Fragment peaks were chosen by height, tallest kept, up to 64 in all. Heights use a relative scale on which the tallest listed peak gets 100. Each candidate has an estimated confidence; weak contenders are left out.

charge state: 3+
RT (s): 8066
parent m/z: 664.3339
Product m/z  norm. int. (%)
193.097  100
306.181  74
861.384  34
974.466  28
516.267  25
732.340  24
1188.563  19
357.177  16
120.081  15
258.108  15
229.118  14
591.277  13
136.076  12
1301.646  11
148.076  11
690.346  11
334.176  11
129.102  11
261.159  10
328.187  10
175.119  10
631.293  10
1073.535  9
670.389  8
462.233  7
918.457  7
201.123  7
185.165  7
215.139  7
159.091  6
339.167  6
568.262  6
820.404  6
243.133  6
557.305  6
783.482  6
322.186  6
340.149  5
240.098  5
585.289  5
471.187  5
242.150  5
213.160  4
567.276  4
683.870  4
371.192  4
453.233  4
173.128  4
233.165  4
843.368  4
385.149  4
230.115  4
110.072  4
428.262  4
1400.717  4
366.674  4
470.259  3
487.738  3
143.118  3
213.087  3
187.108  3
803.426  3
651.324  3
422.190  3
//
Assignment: (+57.02)-YLQEVIDVLETDGHFR
Confidence: fair
Interpreted peaks:
193.097 a1
306.181 a2
861.384 y7
974.466 y8
516.267 y4
732.340 y6
1188.563 y10
357.177 internal QEV
120.081 imm(F)
258.108 internal QE
229.118 internal EV
591.277 b4
136.076 imm(Y)
1301.646 y11
690.346 b5
334.176 b2
328.187 internal VID
175.119 y1
631.293 y5
1073.535 y9
462.233 b3
918.457 b7
201.123 internal EV-CO
185.165 internal VI-CO
215.139 internal LE-CO
339.167 internal QEV-H2O
820.404 y14-H2O++
243.133 internal LE
322.186 y2
240.098 internal QE-H2O
242.150 internal LQ
213.160 internal VI
371.192 internal LQE
843.368 y7-H2O
230.115 internal QE-CO
110.072 imm(H)
1400.717 y12
366.674 y6++
470.259 internal LQEV
487.738 y8++
803.426 b6
651.324 y11++
422.190 y7-H2O++

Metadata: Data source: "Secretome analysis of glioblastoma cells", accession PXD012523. The sample was prepared from Homo sapiens. The sample: strain: LN308 glioblastoma cell line; material: conditioned medium (secretome); medium: serum-free DMEM; extract: ethanol-precipitated proteins, tryptic digest. enzyme=trypsin. Which instrument and fragmentation? Q Exactive and HCD.